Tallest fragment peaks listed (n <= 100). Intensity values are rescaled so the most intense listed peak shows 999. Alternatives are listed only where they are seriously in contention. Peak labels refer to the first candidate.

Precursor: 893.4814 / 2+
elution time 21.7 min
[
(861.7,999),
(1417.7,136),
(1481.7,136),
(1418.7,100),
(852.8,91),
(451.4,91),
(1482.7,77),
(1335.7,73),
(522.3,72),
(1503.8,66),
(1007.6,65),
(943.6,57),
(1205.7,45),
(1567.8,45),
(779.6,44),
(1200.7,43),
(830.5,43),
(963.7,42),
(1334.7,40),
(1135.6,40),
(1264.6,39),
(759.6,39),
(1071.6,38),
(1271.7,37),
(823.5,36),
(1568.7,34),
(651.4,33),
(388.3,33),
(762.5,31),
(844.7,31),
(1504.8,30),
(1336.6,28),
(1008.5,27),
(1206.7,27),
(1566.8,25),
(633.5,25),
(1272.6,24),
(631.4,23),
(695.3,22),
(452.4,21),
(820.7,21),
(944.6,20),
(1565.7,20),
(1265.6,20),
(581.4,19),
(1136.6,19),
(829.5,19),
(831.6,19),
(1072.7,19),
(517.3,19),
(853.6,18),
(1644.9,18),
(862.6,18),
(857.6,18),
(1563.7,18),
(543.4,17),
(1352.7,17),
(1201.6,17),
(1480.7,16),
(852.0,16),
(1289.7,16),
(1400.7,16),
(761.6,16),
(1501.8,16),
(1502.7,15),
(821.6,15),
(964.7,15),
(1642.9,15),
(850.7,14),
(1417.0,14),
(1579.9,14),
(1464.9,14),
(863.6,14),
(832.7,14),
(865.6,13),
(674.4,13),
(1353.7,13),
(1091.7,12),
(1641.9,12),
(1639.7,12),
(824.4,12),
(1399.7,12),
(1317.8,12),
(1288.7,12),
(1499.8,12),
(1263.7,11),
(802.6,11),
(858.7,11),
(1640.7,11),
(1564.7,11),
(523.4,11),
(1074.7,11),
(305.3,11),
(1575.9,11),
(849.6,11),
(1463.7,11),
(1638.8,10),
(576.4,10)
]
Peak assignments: 451.4 = y1+; 522.3 = y2+; 651.4 = y3+; 779.6 = y4+; 963.7 = y6+; 1205.7 = y8+; 1334.7 = y9+; 695.3 = b3+; 823.5 = b4+; 1007.6 = b6+; 1135.6 = b7+; 1264.6 = b8+; 1335.7 = b9+; 633.5 = y3-H2O+; 762.5 = y4-NH3+; 523.4 = y2+ isotope; 824.4 = b4+ isotope; 964.7 = y6+ isotope; 1008.5 = b6+ isotope; 1136.6 = b7+ isotope; 1206.7 = y8+ isotope; 1265.6 = b8+ isotope; 1336.6 = b9+ isotope
Peptide call: [iTRAQ8plex]-M[Oxidation]ENQALQEAK[iTRAQ8plex] - almost certain, 99%
Modifications: an iTRAQ 8-plex tag on the N-terminus, oxidation on M1 and an iTRAQ 8-plex tag on K10
Mass error: -3.9 ppm
Explained intensity: 23%
Precursor neutral mass: 1784.948 Da
Order not fixed by the main ion series: A5-L6

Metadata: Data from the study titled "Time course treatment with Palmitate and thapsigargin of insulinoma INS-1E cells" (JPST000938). This sample is of Rattus rattus origin. The sample: material: INS-1E insulinoma cells; strain: INS-1E. Peptides were generated by digestion with trypsin. Mass spectrometer LTQ Orbitrap Velos, fragmentation CID. MS2 resolution: low (0.5 m/z tolerance).